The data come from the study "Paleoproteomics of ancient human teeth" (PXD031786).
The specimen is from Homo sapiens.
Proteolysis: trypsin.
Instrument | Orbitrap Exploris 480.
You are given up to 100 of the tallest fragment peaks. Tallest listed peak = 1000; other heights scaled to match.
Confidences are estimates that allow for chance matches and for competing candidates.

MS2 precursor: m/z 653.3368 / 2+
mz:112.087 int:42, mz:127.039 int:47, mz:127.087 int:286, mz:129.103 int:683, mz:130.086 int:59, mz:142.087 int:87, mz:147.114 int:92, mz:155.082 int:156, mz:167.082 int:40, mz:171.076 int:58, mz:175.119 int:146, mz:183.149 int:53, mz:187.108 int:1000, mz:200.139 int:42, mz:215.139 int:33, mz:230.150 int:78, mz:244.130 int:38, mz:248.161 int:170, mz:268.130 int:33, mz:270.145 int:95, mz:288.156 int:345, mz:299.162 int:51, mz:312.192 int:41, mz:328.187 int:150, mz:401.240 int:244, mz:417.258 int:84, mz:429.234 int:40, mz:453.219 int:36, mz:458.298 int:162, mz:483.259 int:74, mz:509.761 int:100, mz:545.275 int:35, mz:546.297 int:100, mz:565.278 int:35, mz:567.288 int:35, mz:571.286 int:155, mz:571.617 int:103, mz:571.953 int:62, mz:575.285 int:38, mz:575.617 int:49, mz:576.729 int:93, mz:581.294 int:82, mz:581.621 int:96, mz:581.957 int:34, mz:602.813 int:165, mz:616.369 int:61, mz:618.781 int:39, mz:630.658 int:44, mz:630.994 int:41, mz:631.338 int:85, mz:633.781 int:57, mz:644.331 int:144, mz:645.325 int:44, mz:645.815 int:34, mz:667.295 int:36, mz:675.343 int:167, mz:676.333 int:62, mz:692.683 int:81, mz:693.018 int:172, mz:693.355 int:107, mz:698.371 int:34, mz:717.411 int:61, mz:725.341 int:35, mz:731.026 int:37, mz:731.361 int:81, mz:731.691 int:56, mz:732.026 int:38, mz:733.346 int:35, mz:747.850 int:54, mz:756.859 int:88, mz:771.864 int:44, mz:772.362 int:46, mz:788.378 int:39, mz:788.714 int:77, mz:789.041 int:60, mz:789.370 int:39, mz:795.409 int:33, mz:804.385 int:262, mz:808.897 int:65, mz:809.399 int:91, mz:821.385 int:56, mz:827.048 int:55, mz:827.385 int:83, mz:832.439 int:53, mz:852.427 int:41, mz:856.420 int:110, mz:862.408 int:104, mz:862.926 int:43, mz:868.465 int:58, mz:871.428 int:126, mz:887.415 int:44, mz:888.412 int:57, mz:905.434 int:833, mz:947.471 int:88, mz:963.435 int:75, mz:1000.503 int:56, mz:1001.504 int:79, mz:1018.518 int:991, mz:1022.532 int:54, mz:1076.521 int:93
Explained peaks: [(175.119, "y1"), (417.258, "y3"), (546.297, "y4"), (675.343, "y5"), (804.385, "y6"), (905.434, "y7"), (453.219, "y7++"), (1018.518, "y8"), (509.761, "y8++"), (602.813, "y9++"), (288.156, "b2"), (401.240, "b3"), (887.415, "y7-H2O"), (888.412, "y7-NH3"), (270.145, "b2-H2O"), (644.331, "precursor-H2O++"), (112.087, "immonium R-NH3")]
Sequence: TK(+58.01)LTEEEKNR 0.75
Measured neutral mass: 1304.659 Da